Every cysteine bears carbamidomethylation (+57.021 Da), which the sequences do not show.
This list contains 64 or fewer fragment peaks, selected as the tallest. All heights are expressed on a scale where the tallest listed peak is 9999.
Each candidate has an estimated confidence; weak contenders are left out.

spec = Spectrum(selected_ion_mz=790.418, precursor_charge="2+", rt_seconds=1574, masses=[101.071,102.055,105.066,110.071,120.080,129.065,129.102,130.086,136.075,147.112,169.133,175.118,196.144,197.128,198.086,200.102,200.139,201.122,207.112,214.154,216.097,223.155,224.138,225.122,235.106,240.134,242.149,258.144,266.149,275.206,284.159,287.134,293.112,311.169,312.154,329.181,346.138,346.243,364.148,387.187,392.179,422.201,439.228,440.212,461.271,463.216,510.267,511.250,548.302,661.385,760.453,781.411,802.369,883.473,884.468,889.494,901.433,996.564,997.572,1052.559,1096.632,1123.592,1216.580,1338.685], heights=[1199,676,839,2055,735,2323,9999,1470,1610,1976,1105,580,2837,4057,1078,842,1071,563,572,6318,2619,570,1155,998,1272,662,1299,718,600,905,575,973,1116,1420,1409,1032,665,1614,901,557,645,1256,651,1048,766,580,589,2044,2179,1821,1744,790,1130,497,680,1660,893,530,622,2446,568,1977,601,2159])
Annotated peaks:
147.112 y1
275.206 y2
346.243 y3
461.271 y4
548.302 y5
661.385 y6
760.453 y7
889.494 y8
1052.559 y9
1123.592 y10
1338.685 y12
242.149 b2
329.181 b3
129.102 y1-H2O
130.086 y1-NH3
224.138 b2-H2O
225.122 b2-NH3
311.169 b3-H2O
312.154 b3-NH3
439.228 b4-H2O
440.212 b4-NH3
510.267 b5-H2O
511.250 b5-NH3
802.369 b7-H2O
901.433 b8-H2O
1216.580 b11-H2O
101.071 a1
214.154 a2
781.411 p-H2O^2+
198.086 internal SQ-H2O
200.102 internal QA
200.139 internal AK
201.122 internal IS
207.112 internal AY-CO
216.097 internal SQ
235.106 internal AY
287.134 internal SQA
293.112 internal YE
346.138 internal AYE-H2O
364.148 internal AYE
387.187 internal LSDA
392.179 internal YEV
463.216 internal AYEV
102.055 E immonium
136.075 Y immonium
Peptide: QISQAYEVLSDAKK (0.99)
Intensity explained: 76% | Bonds covered: 12 of 13 | Source protein: DnaJ homolog subfamily A member 1 (DNAJA1, P31689) | Residues: 47-60 | Protein's organism: Homo sapiens

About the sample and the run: Source organism: Homo sapiens. Cytoplasmic protein fraction of SW480 cells; shotgun bottom-up proteomics on a Q Exactive. Sample details: strain: SW480; material: cells; health: colon carcinoma; treatment: KP1339; extract: cytoplasmic fraction; method: Q Exactive shotgun proteomics. The digest was prepared with trypsin. Precursors were fragmented using HCD.